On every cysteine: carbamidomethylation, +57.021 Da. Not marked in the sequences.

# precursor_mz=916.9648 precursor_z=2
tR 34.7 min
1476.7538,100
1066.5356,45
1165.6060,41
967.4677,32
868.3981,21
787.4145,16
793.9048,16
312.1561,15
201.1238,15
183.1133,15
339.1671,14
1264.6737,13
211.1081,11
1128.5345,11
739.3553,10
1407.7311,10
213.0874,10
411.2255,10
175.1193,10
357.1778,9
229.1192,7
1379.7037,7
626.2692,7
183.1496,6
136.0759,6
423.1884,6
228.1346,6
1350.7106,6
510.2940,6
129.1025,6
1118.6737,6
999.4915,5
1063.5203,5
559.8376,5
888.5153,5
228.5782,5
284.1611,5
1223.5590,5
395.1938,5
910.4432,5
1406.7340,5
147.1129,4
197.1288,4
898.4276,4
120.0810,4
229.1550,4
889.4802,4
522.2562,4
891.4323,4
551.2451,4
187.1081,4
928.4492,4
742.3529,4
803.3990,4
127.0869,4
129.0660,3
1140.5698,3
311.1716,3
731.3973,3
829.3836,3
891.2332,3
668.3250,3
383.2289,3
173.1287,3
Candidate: EVQPDVVVVELCQYR [near certain]
Modifications: only the fixed ones
Chemical formula: C80H129N21O26S
Explained intensity: 67%
Backbone bonds with an ion: 11 of 14
Organism: Homo sapiens
Annotation: y12+ = 1476.7538; y8+ = 1066.5356; y9+ = 1165.6060; y7+ = 967.4677; y6+ = 868.3981; y13-H2O++ = 793.9048; PDV internal = 312.1561; a2+ = 201.1238; b3-H2O+ = 339.1671; y10+ = 1264.6737; b2-H2O+ = 211.1081; y5+ = 739.3553; PD internal = 213.0874; PDVV internal = 411.2255; y1+ = 175.1193; b3+ = 357.1778; b2+ = 229.1192; y11+ = 1379.7037; y4+ = 626.2692; imm. Y = 136.0759; VQ internal = 228.1346; PDVVV internal = 510.2940; b5-H2O+ = 551.2451; b6+ = 668.3250
Looks chimeric with: AYHEQLSVAEITNACFEPANQMVK (3+, m/z 917.44): y1+ = 147.1129; b6+ = 742.3529; y7+ = 787.4145; b7+ = 829.3836; b8+ = 928.4492; b9+ = 999.4915; y9+ = 1063.5203; b10+ = 1128.5345; y10+ = 1223.5590

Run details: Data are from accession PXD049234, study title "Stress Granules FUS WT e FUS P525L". The sample is from Homo sapiens. Recorded for this sample: material: stress granule immunoprecipitate; genotype: FUS wild type; treatment: anti-GFP pull-down (GFP-G3BP1); stress: sodium arsenite 0.5 mM. The protein sample was treated with trypsin for digestion. Instrument: Orbitrap Exploris 480; fragmentation: HCD.